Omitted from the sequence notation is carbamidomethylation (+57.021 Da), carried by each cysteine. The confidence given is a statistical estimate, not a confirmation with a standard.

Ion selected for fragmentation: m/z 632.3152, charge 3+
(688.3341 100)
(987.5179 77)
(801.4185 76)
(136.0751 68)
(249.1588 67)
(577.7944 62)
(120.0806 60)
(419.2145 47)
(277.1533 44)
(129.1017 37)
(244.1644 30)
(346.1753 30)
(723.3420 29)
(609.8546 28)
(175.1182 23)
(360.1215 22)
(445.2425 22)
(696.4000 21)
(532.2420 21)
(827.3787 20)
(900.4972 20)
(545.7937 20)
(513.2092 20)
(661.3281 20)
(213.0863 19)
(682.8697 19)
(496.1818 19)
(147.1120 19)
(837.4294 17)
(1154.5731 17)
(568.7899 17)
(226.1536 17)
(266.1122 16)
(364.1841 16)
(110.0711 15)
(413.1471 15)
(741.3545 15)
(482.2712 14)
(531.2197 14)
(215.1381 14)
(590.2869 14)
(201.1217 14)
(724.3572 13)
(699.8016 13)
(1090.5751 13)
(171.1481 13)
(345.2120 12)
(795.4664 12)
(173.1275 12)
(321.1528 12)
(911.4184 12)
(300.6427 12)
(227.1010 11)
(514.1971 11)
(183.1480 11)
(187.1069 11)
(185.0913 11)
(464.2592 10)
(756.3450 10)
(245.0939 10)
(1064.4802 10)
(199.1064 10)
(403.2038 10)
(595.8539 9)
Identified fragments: y1 +K at 147.1120; y2 +P at 244.1644; y3 +T at 345.2120; y4 +H at 482.2712; y6 +TI at 696.4000; y7 +V at 795.4664; y10 +PDM[Oxidation] at 1154.5731; y10^2+ at 577.7944; y12^2+ +PL at 682.8697; b5 at 531.2197; b7 +PL at 741.3545; y1-H2O at 129.1017; y2-H2O at 226.1536; y4-H2O at 464.2592; y10-CH4SO^2+ at 545.7937; y10-H2O^2+ at 568.7899; b3-NH3 at 266.1122; b4-NH3 at 413.1471; b5-H2O at 513.2092; b5-NH3 at 514.1971; b7-H2O at 723.3420; internal PDM[Oxidation] at 360.1215; Imm-H at 110.0711
Call: QGPM[Oxidation]TPLPDM[Oxidation]VTIHTPK
ID confidence: fairly confident, 90%
Runners-up: none in contention
Mods: oxidation on M4 and oxidation on M10
Calculated monoisotopic mass: 1893.9329 Da
Mass error: -4.8 ppm
Explained intensity: 31%
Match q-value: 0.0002
Measured neutral mass: 1893.924 Da
Residues whose order the peaks leave open: Q1-T5, P6-L7, P8-M10, T12-I13
Likely interfering peptide: YLSVIGVENNR, 2+, precursor 632.34. Ions: y1 at 175.1182; b2 at 277.1533; b3 at 364.1841; y3 at 403.2038; y4 at 532.2420; y6 at 688.3341; y7 at 801.4185; y9 at 987.5179

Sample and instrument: The sample comes from Marchantia polymorpha. Sample details: run type: fraction series; material: thallus with rhizoids; pooled conditions: Tak-1, Tak-2, Mpfer-1, Mpmri-1; extract: strong cation exchange fractionation; fraction: SCX fraction 7. The proteins underwent trypsin digestion. Which instrument and fragmentation? Q Exactive Plus and HCD.